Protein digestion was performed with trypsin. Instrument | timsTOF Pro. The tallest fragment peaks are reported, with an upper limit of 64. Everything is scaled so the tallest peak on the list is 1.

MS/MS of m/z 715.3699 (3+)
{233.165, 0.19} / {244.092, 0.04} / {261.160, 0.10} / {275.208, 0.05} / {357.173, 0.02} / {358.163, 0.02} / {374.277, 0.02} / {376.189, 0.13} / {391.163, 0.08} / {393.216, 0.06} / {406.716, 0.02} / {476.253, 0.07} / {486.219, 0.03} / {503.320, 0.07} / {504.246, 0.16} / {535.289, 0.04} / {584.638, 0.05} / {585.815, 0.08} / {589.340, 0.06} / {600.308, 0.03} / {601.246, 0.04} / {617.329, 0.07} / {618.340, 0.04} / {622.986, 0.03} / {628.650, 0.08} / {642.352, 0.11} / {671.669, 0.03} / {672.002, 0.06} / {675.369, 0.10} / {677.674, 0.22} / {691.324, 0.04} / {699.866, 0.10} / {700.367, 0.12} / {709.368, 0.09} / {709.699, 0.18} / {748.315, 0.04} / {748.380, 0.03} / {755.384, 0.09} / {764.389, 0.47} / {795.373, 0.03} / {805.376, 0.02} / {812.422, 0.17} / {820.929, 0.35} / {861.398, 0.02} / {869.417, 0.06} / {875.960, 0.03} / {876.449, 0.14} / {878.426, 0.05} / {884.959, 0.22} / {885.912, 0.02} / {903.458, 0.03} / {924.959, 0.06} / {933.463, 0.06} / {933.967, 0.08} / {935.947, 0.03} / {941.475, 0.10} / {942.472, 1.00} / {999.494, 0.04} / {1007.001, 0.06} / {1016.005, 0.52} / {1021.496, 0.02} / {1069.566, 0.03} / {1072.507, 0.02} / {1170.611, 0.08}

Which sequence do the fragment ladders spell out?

Charge 3+ and m/z 715.3699 put the neutral mass of the precursor at 2143.088 Da.

y-ion ladder, read starting at the C-terminus, from H2O plus a proton (19.018):
y2 275.208: +256.190 = a mass that would fit K + K
y3 374.277: +99.069 = V
y4 503.320: +129.043 = E
y5 618.340: +115.020 = D
y6 675.369: +57.029 = G
y7 812.422: +137.053 = H
y8 941.475: +129.053 = E
y9 1069.566: +128.091 = K
y10 1170.611: +101.045 = T
From the last y ion up to MH+: 973.48 = a gap (residues unknown)

b ladder, read from the N-terminal end, beginning with a proton (1.007):
b2 261.160: +260.153 = a gap, perhaps F + L/I
b3 376.189: +115.029 = D
b4 504.246: +128.057 = Q
b? 861.398: +357.152 = a gap (residues unknown)

Joining the ladders at b 861.398 and y 1170.611: 113.09 = L/I

Partial sequence: <260.153>DQ<357.152>LTKEHGDEV<256.190>. L is written for L/I.

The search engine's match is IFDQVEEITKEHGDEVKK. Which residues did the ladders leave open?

260.153: IF, 260.152 by calculation
357.152: VEE, 357.154 by calculation
256.190: KK, 256.190 by calculation
Total: 2143.080 Da calculated, 2143.088 Da from the precursor.

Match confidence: 99%
Peak annotations:
275.208: y2
374.277: y3
503.320: y4
618.340: y5
675.369: y6
812.422: y7
406.716: y7²⁺
941.475: y8
1069.566: y9
535.289: y9²⁺
1170.611: y10
585.815: y10²⁺
642.352: y11²⁺
820.929: y14²⁺
884.959: y15²⁺
942.472: y16²⁺
628.650: y16³⁺
1016.005: y17²⁺
677.674: y17³⁺
261.160: b2
376.189: b3
504.246: b4
861.398: b7
885.912: b15²⁺
999.494: b17²⁺
875.960: y15-H2O²⁺
876.449: y15-NH3²⁺
933.463: y16-H2O²⁺
1007.001: y17-H2O²⁺
233.165: a2
476.253: a4
709.368: precursor-H2O³⁺
709.699: precursor-NH3³⁺
244.092: int. DQ
358.163: int. VEE
391.163: int. FDQ
486.219: int. QVEE
933.967: y16-H2O²⁺ isotope